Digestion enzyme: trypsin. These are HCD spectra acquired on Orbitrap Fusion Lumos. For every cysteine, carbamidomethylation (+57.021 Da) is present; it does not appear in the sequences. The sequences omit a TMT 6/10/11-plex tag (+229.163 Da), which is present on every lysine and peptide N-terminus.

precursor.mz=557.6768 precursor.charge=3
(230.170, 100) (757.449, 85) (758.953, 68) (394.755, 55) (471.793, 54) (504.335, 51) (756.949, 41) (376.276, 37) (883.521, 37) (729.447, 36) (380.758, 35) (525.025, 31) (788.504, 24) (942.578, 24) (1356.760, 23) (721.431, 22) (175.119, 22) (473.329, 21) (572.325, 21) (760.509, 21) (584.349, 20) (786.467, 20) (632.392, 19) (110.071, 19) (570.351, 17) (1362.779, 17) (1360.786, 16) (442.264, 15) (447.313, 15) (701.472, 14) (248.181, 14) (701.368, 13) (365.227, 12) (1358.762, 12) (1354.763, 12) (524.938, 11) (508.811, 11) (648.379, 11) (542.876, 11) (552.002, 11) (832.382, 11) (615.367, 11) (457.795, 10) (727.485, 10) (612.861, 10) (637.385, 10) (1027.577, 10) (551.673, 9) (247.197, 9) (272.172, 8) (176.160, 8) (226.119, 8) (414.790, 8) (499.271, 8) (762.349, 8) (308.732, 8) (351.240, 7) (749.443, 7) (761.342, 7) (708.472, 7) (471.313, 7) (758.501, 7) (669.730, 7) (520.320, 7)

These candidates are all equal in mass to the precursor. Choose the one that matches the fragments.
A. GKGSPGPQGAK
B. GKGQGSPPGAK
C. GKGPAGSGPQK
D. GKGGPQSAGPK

The answer is A, GKGSPGPQGAK. How many b and y ions does each candidate match? 20 for A, 9 for B, 7 for C and 7 for D.

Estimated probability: 99%
Peak identities: 230.17 = whole tag, 394.76 = b4++, 471.79 = b6++, 504.34 = y3, 376.28 = y1, 883.52 = y7, 729.45 = y5, 788.50 = b4, 942.58 = b6, 760.51 = a4, 584.35 = b8++, 786.47 = y6, 632.39 = y4, 442.26 = y7++, 447.31 = y2, 701.47 = b3, 365.23 = y5++, 648.38 = b10++, 552.00 = parent-NH3+++, 615.37 = y4-NH3, 612.86 = b9++, 1027.58 = y9, 551.67 = parent-H2O+++, 351.24 = b3++, 520.32 = b7++